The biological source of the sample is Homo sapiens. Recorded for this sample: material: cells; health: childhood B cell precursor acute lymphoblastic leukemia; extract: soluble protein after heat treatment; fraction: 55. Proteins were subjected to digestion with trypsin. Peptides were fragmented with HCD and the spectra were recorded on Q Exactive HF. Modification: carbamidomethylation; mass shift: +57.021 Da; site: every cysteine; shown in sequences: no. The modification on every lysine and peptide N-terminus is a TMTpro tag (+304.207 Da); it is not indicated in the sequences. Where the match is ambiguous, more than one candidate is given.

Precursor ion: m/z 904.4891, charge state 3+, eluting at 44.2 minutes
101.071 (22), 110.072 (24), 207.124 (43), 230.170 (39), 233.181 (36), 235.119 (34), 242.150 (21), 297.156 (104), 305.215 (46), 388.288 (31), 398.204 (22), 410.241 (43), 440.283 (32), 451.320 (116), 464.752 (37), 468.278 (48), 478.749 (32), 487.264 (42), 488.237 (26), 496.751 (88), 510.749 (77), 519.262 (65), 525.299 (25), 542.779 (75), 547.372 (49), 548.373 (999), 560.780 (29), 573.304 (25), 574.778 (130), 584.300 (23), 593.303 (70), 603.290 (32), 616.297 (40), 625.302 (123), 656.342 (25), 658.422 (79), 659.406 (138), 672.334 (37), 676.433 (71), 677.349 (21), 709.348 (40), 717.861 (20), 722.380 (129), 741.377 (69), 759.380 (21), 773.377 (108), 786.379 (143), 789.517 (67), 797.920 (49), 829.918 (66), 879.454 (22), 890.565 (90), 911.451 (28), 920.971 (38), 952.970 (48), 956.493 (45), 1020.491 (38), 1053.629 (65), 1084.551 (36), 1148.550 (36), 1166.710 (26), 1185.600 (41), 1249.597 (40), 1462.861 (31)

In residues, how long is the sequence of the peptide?
It contains 18 residues.

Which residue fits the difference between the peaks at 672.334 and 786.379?
Observed difference: 114.045. Matching residue: asparagine (N). Residue mass: 114.043.

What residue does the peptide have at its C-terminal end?
Lysine, i.e. K.

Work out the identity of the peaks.
y1 +K at 451.32; y2 +P at 548.37; y3 +Q at 676.43; y4 +L at 789.52; y5 +T at 890.57; y6 +Y at 1053.63; y7 +L at 1166.71; y10 +PAQ at 1462.86; b1 +Y at 468.28; b2 +G at 525.30; b3 +M(+15.99) at 672.33; b4 +N at 786.38; b6 +PH at 1020.49; b6^2+ at 510.75; b7 +Q at 1148.55; b7^2+ at 574.78; b8 +T at 1249.60; b8^2+ at 625.30; b10^2+ +PA at 709.35; b11^2+ +Q at 773.38; b12^2+ +L at 829.92; b13^2+ +Y at 911.45; y3-H2O at 658.42; y3-NH3 at 659.41; b4-CH4SO at 722.38; b6-CH4SO at 956.49; b7-CH4SO at 1084.55; b8-CH4SO at 1185.60; b8-H2O^2+ at 616.30; b14-H2O^2+ at 952.97; a1 at 440.28; internal PH-CO at 207.12; internal PH at 235.12; internal QL at 242.15; internal PAQ at 297.16; internal QTPA at 398.20; internal PAQL at 410.24; internal PAQLY at 573.30; imm(Q) at 101.07; imm(H) at 110.07; cleaved tag at 305.22

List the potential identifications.
YGM(+15.99)NPHQTPAQLYTLQPK
Certainty: secure

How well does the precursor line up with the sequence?
Compared with the calculated m/z (904.4872), the error amounts to +2.1 ppm.